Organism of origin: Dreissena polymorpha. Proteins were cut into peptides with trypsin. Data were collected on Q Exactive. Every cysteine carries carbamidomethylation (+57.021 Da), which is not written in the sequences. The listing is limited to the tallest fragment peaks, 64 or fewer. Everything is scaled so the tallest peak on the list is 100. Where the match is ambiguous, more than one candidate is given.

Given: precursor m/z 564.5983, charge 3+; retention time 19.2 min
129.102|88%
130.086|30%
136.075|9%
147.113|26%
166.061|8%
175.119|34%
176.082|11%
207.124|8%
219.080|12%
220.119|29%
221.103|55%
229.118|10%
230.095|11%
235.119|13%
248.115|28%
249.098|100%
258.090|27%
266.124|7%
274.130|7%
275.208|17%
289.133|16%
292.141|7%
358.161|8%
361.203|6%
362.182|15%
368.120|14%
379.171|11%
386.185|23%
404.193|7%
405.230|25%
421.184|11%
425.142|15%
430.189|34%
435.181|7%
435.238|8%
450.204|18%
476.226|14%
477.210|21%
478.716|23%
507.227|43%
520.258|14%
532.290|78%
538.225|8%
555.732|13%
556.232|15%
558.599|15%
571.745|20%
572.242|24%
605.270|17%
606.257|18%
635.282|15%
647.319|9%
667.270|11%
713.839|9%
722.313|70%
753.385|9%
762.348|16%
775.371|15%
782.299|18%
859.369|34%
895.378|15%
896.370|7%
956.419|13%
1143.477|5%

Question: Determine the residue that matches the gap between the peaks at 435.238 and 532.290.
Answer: gap=97.052; residue=proline (P); residue mass=97.053

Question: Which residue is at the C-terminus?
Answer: K (lysine).

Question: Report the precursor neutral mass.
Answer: It comes to 1690.773 Da, via (m/z − 1.00728) × 3.

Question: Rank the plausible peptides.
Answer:
1. QHLDELGHDDPCKK | confident, 99%

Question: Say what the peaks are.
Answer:
mz,ion
147.113,y1 +K
275.208,y2 +K
435.238,y3 +C
532.290,y4 +P
647.319,y5 +D
762.348,y6 +D
450.204,y7^2+ +H
956.419,y8 +G
478.716,y8^2+
713.839,y12^2+
266.124,b2 +QH
129.102,y1-H2O
130.086,y1-NH3
248.115,b2-H2O
249.098,b2-NH3
361.203,b3-H2O
362.182,b3-NH3
476.226,b4-H2O
477.210,b4-NH3
605.270,b5-H2O
606.257,b5-NH3
775.371,b7-H2O
1143.477,b10-NH3
571.745,b10-H2O^2+
572.242,b10-NH3^2+
558.599,precursor-H2O^3+
229.118,int(LD)
230.095,int(PC-CO)
258.090,int(PC)
289.133,int(CK)
358.161,int(LDE)
368.120,int(HDD)
386.185,int(PCK)
425.142,int(GHDD)